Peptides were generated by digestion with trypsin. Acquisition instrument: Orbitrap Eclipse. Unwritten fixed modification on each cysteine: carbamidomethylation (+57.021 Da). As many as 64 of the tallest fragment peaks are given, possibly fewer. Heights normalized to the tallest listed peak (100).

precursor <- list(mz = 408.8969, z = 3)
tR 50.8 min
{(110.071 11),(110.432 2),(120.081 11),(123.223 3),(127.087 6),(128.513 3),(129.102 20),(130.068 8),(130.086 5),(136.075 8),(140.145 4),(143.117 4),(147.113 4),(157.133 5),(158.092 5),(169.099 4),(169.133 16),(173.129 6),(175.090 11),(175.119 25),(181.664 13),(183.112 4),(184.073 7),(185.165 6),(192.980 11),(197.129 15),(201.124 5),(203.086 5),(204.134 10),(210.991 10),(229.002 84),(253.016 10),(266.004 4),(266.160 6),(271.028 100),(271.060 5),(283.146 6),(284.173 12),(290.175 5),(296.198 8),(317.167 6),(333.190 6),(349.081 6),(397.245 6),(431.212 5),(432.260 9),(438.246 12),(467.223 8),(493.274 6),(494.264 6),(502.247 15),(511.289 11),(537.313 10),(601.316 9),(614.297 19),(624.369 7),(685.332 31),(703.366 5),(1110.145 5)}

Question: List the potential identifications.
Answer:
1. PVVTNIVAM(+15.99)HK 0.99

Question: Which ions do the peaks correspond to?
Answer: {"110.07": "Imm-H", "129.10": "y1-H2O", "130.09": "y1-NH3", "147.11": "y1", "169.13": "a2", "197.13": "b2", "266.16": "y2-H2O", "284.17": "y2", "296.20": "b3", "397.25": "b4", "431.21": "y3", "438.25": "y4-CH4SO", "493.27": "b5-H2O", "494.26": "b5-NH3", "502.25": "y4", "511.29": "b5", "537.31": "y5-CH4SO", "601.32": "y5", "624.37": "b6"}